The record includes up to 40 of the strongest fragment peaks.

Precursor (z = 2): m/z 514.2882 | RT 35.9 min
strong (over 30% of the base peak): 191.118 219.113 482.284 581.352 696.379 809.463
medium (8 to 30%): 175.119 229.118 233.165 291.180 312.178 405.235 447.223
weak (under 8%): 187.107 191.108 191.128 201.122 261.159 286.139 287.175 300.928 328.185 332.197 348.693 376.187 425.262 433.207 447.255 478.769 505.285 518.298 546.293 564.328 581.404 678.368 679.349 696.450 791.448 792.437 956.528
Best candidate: AFLDVGLHR (prob. 99%)
Molecular formula: C47H74N14O12
Calculated mass: 1026.5611 Da
Precursor mass error: +0.8 ppm
Intensity explained: 96%
Backbone bonds with an ion: 8 of 8
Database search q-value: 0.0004
Neutral mass: 1026.562 Da
Peak labels: 175.12 (y1); 312.18 (y2); 425.26 (y3); 482.28 (y4); 581.35 (y5); 291.18 (y5++); 696.38 (y6); 348.69 (y6++); 809.46 (y7); 405.24 (y7++); 956.53 (y8); 478.77 (y8++); 219.11 (b2); 332.20 (b3); 447.22 (b4); 546.29 (b5); 564.33 (y5-NH3); 678.37 (y6-H2O); 679.35 (y6-NH3); 791.45 (y7-H2O); 792.44 (y7-NH3); 191.12 (a2); 518.30 (a5); 505.29 (precursor-H2O++); 201.12 (int(LD-CO)); 229.12 (int(LD)); 233.17 (int(FL-CO)); 261.16 (int(FL)); 328.19 (int(LDV)); 376.19 (int(FLD))

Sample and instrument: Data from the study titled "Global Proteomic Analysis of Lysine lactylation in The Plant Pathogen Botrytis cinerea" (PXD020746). Experimental condition: organism: Botrytis cinerea; strain: B05.10; material: mycelium; genotype: wild type; medium: YEPD; extract: anti-lactyllysine enriched tryptic peptides. Proteins were proteolysed with trypsin. Spectra were acquired by HCD fragmentation; the instrument was Q Exactive HF.